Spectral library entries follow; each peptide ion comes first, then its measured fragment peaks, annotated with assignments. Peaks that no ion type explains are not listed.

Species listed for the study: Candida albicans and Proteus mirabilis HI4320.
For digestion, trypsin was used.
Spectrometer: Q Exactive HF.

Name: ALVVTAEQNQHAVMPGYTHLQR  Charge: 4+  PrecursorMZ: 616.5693
	127.087|4 = int(PG-CO)
	136.076|19 = immonium Y
	143.118|4 = int(AV-CO)
	145.097|24 = int(TA-CO)
	155.081|8 = int(PG)
	157.134|99 = a2
	158.092|4 = y1-NH3
	171.113|6 = int(AV)
	171.149|29 = int(VV-CO)
	173.092|19 = int(TA)
	173.128|15 = int(VT-CO)
	175.119|24 = y1
	183.112|12 = int(VT-H2O)
	185.129|100 = b2
	199.144|13 = int(VV)
	201.087|5 = int(AE)
	201.124|11 = int(VT)
	209.104|4 = int(HA)
	242.149|4 = int(LQ)
	243.109|4 = int(QN)
	284.197|32 = b3
	303.177|7 = y2
	416.262|16 = y3
	486.257|7 = y8++
	553.321|17 = y4
	654.372|17 = y5
	817.428|8 = y6
	857.434|4 = y7-NH3
	874.452|14 = y7
	971.507|65 = y8
	1102.545|21 = y9
	1201.610|10 = y10
	1272.652|11 = y11
	1409.702|4 = y12
	1410.701|4 = y12 13C
P(correct): 0.99

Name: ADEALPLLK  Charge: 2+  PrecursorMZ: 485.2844
	129.102|25 = y1-H2O
	130.086|16 = y1-NH3
	147.113|21 = y1
	159.076|36 = a2
	183.148|41 = int(LP-CO)
	187.070|44 = b2
	201.086|14 = int(EA)
	211.144|71 = int(LP)
	217.081|11 = int(DE-CO)
	242.187|7 = y2-H2O
	245.077|21 = int(DE)
	260.196|41 = y2
	282.182|9 = int(ALP)
	298.102|9 = b3-H2O
	316.112|18 = b3
	324.227|36 = int(LPL)
	373.282|11 = y3
	395.262|7 = int(ALPL)
	470.333|100 = y4
	583.417|11 = y5
	654.457|14 = y6
P(correct): 0.99